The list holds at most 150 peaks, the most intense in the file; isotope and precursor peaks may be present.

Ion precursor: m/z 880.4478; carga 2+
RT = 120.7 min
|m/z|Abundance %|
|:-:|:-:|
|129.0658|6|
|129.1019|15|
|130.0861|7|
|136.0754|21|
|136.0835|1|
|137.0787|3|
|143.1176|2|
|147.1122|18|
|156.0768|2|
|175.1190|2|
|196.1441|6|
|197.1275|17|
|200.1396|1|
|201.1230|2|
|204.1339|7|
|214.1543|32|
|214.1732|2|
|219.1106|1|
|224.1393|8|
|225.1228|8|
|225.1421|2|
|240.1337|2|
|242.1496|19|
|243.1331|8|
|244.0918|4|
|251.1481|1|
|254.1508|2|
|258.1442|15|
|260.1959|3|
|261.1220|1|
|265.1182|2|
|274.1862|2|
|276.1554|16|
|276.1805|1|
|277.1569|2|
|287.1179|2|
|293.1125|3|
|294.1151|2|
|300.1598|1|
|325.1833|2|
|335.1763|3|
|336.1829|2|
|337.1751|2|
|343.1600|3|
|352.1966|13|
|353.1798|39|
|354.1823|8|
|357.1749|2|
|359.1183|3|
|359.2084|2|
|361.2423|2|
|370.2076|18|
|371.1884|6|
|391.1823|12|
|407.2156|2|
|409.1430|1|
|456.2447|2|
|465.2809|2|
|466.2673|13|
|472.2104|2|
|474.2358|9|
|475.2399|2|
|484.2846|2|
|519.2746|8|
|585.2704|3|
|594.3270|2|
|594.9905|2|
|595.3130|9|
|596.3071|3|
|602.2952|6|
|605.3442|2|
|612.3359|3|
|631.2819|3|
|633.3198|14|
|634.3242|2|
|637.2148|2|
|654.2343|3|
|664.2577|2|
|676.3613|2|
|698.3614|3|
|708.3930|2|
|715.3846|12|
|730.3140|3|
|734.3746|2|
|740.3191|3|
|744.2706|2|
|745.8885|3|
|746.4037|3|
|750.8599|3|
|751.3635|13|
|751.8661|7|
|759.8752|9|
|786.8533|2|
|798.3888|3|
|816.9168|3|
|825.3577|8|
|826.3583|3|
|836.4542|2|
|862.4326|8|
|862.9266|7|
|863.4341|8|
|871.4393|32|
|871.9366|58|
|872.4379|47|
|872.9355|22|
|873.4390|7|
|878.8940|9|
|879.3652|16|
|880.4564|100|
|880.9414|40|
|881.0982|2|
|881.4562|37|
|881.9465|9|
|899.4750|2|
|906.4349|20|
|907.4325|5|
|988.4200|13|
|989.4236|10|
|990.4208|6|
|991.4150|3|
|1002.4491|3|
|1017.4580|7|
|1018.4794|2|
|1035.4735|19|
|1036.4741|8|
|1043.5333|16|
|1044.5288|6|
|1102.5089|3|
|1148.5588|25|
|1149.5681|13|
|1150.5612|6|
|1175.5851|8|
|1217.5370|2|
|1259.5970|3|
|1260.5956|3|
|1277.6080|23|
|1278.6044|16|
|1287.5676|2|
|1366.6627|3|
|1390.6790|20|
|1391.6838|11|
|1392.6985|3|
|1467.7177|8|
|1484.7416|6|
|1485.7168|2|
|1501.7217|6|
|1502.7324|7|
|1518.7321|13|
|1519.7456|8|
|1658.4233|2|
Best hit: QIQLELEC[Carbamidomethyl]INKDEK [almost certain]
Modified residues: carbamidomethylation on C8
Theoretical neutral mass: 1758.8822 Da
Precursor mass error: -0.7 ppm
Intensity explained: 57%
Protein match: Zinc finger C3H1 domain-containing protein (ZFC3H1, O60293)
Residues: 234-247
Protein's organism: Homo sapiens
Neutral mass: 1758.881 Da
Annotated peaks: 147.1122 (y1), 276.1554 (y2), 391.1823 (y3), 519.2746 (y4), 633.3198 (y5), 746.4037 (y6), 906.4349 (y7), 1035.4735 (y8), 1148.5588 (y9), 1277.6080 (y10), 1390.6790 (y11), 1518.7321 (y12), 759.8752 (y12^2+), 242.1496 (b2), 370.2076 (b3), 612.3359 (b5), 1484.7416 (b12), 129.1019 (y1-18), 130.0861 (y1-17), 258.1442 (y2-18), 1017.4580 (y8-18), 1259.5970 (y10-18), 1501.7217 (y12-17), 751.3635 (y12-17^2+), 224.1393 (b2-18), 225.1228 (b2-17), 352.1966 (b3-18), 353.1798 (b3-17), 465.2809 (b4-18), 466.2673 (b4-17), 594.3270 (b5-18), 595.3130 (b5-17), 708.3930 (b6-17), 836.4542 (b7-18), 676.3613 (b11-18^2+), 1467.7177 (b12-17), 798.3888 (b13-18^2+), 214.1543 (a2), 871.4393 (precursor-18^2+), 871.9366 (precursor-17^2+), 243.1331 (int(LE)), 225.1421 (b2-18 isotope), 277.1569 (y2 isotope), 354.1823 (b3-17 isotope), 634.3242 (y5 isotope), 751.8661 (y12-17^2+ isotope), 872.4379 (precursor-17^2+ isotope), 872.9355 (precursor-17^2+ 2nd isotope), 873.4390 (precursor-17^2+ 3rd isotope), 907.4325 (y7 isotope), 1036.4741 (y8 isotope), 1149.5681 (y9 isotope), 1260.5956 (y10-18 isotope), 1278.6044 (y10 isotope), 1391.6838 (y11 isotope), 1392.6985 (y11 2nd isotope), 1502.7324 (y12-17 isotope), 1519.7456 (y12 isotope)

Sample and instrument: The analysed material came from Homo sapiens. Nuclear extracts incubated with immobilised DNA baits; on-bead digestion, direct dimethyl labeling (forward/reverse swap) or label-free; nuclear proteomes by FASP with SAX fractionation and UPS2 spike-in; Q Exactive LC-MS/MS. Sample details: strain: K562; treatment: none (nuclear proteome); extract: nuclear extract, FASP digest; method: label-free, SAX fractionation; fraction: SAX pH 8. The peptides result from digestion with trypsin. Acquired with HCD fragmentation.